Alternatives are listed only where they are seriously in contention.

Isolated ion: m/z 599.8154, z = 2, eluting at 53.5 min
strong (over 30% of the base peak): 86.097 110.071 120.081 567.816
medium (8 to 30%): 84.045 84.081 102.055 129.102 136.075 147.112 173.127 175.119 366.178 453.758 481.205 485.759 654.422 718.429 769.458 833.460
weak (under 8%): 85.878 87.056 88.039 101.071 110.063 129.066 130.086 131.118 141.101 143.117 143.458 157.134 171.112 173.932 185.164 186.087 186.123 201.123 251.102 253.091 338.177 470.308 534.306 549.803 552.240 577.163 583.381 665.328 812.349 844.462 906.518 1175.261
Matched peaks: 175.119: y1, 534.306: y4, 718.429: y6, 833.460: y7, 485.759: y8++, 366.178: b3, 481.205: b4, 552.240: b5, 665.328: b6, 812.349: b7, 470.308: y4-CH4SO, 769.458: y7-CH4SO, 906.518: y8-CH4SO, 453.758: y8-CH4SO++, 88.039: a1, 201.123: a2, 338.177: a3, 567.816: p-CH4SO++, 253.091: internal HD, 86.097: imm L/I, 110.071: imm H
Proposed peptide: (+27.99)-SLHDAIM(+15.99)IVR
How sure: 0.70
Not ruled out: S(+27.99)LHDAIM(+15.99)IVR (0.10); something else (0.20)
Localization is not certain.
Protein match: T-complex protein 1 subunit eta (CCT7, Q2NKZ1); Position in protein: 388-397; Organism: Bos taurus

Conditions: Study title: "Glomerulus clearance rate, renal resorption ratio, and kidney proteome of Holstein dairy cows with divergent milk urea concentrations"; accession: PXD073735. Sample from Bos taurus. Experimental condition: strain: German Holstein; material: kidney cortex and medulla; medium: total mixed ration, 15% crude protein. The digestion used trypsin. The data come from Q Exactive HF.